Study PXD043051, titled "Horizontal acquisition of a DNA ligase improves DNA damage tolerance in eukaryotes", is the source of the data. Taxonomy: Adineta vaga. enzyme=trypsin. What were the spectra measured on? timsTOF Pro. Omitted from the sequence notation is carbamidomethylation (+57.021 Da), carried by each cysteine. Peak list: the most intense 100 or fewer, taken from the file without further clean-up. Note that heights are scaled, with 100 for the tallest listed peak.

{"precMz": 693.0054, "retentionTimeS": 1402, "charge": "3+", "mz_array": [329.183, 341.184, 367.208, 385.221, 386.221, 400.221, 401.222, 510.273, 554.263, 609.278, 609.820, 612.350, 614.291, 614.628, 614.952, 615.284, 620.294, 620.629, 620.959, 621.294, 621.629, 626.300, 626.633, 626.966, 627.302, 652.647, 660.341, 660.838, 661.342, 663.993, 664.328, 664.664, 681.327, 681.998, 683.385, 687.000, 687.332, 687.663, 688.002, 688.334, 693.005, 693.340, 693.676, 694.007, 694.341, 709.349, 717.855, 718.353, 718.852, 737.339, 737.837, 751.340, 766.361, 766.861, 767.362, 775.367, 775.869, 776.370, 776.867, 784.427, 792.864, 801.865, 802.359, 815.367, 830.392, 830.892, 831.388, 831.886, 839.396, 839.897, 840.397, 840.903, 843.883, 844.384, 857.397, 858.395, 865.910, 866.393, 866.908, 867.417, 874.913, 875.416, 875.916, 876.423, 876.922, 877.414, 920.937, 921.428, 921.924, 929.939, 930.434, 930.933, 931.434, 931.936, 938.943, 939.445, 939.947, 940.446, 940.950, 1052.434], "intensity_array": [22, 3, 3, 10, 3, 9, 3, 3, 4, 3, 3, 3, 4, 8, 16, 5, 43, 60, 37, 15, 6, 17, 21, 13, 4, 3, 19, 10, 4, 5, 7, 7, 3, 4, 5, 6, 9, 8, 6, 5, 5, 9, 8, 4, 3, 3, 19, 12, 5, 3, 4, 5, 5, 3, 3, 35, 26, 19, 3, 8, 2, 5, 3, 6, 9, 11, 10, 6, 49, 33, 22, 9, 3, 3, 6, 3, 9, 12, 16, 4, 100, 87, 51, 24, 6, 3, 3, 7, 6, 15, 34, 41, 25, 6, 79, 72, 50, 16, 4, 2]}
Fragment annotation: 385.221 [y3 +HTK] | 612.350 [y5 +NI] | 683.385 [y6 +A] | 784.427 [y7 +T] | 609.820 [y10++ +YRD] | 660.341 [y11++ +T] | 717.855 [y12++ +D] | 775.367 [y13++ +D] | 839.396 [y14++ +Q] | 874.913 [y15++ +A] | 938.943 [y16++ +Q] | 626.300 [y16+++] | 663.993 [y17+++ +L] | 329.183 [b3 +SLQ] | 400.221 [b4 +A] | 367.208 [y3-H2O] | 709.349 [y12-NH3++] | 766.361 [y13-H2O++] | 830.392 [y14-H2O++] | 830.892 [y14-NH3++] | 865.910 [y15-H2O++] | 866.393 [y15-NH3++] | 929.939 [y16-H2O++] | 930.434 [y16-NH3++] | 510.273 [b5-H2O] | 687.000 [parent-H2O+++] | 687.332 [parent-NH3+++] | 693.005 [parent+++] | 386.221 [y3 M+1] | 401.222 [b4 M+1] | 626.633 [y16+++ M+1] | 626.966 [y16+++ M+2] | 627.302 [y16+++ M+3] | 660.838 [y11++ M+1] | 661.342 [y11++ M+2] | 664.328 [y17+++ M+1] | 664.664 [y17+++ M+2] | 687.663 [parent-NH3+++ M+1] | 688.002 [parent-NH3+++ M+2] | 688.334 [parent-NH3+++ M+3] | 693.340 [parent+++ M+1] | 693.676 [parent+++ M+2] | 694.007 [parent+++ M+3] | 718.353 [y12++ M+1] | 718.852 [y12++ M+2] | 766.861 [y13-H2O++ M+1] | 767.362 [y13-H2O++ M+2] | 775.869 [y13++ M+1] | 776.370 [y13++ M+2] | 776.867 [y13++ M+3] | 831.388 [y14-NH3++ M+1] | 831.886 [y14-NH3++ M+2] | 839.897 [y14++ M+1] | 840.397 [y14++ M+2] | 840.903 [y14++ M+3] | 875.416 [y15++ M+1] | 875.916 [y15++ M+2] | 876.423 [y15++ M+3] | 930.933 [y16-NH3++ M+1] | 931.434 [y16-NH3++ M+2] | 931.936 [y16-NH3++ M+3] | 939.445 [y16++ M+1] | 939.947 [y16++ M+2] | 940.446 [y16++ M+3]
Rank 1: SLQAQDDTYRDTANIHTK - confident, 99%
PTMs: none | Chemical formula: C86H137N27O33 | Share of listed intensity explained: 79% | Backbone bonds with an ion: 12 of 17 | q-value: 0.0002 | Neutral mass: 2075.994 Da